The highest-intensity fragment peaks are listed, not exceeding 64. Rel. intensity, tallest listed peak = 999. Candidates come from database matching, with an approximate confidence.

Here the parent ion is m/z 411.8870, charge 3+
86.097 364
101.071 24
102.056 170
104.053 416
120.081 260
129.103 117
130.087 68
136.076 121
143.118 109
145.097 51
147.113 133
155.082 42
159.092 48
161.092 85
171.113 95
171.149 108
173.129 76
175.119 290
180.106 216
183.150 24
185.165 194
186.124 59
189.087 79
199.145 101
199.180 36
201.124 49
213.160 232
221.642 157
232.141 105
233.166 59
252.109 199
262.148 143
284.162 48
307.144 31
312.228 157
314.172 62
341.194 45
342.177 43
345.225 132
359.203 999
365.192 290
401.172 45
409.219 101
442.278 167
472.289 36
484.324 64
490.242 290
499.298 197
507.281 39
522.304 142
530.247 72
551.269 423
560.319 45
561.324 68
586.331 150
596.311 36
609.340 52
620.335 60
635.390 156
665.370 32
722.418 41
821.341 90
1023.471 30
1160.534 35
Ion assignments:
- 175.119: y1
- 232.141: y2
- 345.225: y3
- 442.278: y4
- 221.642: y4++
- 499.298: y5
- 586.331: y6
- 252.109: b2
- 365.192: b3
- 551.269: b4
- 665.370: y7-H2O
- 86.097: Imm-L/I
- 159.092: Imm-W
Top candidate: NHLWPSGPLGR (prob. 0.99)
Mods: none
Chemical formula: C56H84N18O14
Calculated mass: 1232.6414 Da
Precursor error: -1.8 ppm
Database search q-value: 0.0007
Neutral mass: 1232.639 Da
Stretches of unproven order: N1-H2

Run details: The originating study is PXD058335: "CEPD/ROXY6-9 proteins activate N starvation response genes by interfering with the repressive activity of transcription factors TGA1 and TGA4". Sample species: Arabidopsis thaliana. The sample: strain: Col-0; material: root; treatment: biotin 150 µM, 1 h; extract: streptavidin pull-down of biotinylated proteins. Peptides were produced with trypsin as the protease. Data were collected on Q Exactive HF. The software merged each recognised isotope cluster into one peak at charge 1.